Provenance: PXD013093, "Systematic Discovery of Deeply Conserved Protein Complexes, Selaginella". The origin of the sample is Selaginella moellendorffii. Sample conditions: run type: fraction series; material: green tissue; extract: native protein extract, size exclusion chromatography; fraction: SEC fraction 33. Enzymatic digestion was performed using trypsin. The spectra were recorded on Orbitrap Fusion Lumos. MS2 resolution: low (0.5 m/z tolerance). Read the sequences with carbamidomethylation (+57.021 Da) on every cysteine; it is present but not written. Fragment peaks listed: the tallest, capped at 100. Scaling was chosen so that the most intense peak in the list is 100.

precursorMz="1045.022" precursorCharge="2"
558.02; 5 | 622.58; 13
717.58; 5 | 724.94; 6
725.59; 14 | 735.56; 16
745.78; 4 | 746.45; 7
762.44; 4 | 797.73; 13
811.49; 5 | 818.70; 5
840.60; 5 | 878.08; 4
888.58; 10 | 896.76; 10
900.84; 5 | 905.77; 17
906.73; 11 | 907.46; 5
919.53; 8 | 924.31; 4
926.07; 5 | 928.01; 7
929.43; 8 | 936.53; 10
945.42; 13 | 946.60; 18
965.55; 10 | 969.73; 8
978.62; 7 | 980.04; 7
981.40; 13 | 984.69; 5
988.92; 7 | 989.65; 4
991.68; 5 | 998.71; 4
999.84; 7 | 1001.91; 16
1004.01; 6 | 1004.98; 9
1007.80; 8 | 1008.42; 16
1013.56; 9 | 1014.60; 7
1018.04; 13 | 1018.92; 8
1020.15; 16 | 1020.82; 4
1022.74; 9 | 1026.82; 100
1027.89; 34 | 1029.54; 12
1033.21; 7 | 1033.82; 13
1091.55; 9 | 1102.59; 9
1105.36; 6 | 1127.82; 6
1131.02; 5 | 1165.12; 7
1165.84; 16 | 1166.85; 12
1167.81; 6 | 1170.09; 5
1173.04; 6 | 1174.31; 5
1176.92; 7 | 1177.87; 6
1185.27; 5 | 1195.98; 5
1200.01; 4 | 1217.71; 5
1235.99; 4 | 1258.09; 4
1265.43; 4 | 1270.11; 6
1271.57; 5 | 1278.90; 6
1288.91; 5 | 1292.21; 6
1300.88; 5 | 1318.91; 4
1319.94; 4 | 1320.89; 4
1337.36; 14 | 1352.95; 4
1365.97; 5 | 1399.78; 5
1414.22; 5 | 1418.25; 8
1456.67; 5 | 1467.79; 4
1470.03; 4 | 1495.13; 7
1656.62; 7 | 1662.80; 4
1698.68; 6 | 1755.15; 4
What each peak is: 622.58: y6, 717.58: y7-H2O, 735.56: y7, 811.49: b8, 888.58: y9-NH3, 896.76: a9, 905.77: y9, 1165.84: y11, 1166.85: y11 13C, 1278.90: y12, 1365.97: y13, 1467.79: b14, 1755.15: b17
Assignment: YATTGTESLLM[+15.9949]GILTEGTSK [90%]
PTMs: oxidation on M11 | Molecular formula: C89H149N21O34S | Calculated monoisotopic mass: 2088.0297 Da | Intensity explained: 14% | Cleavages seen: 7 of 19 | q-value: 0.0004 | Precursor neutral mass: 2088.029 Da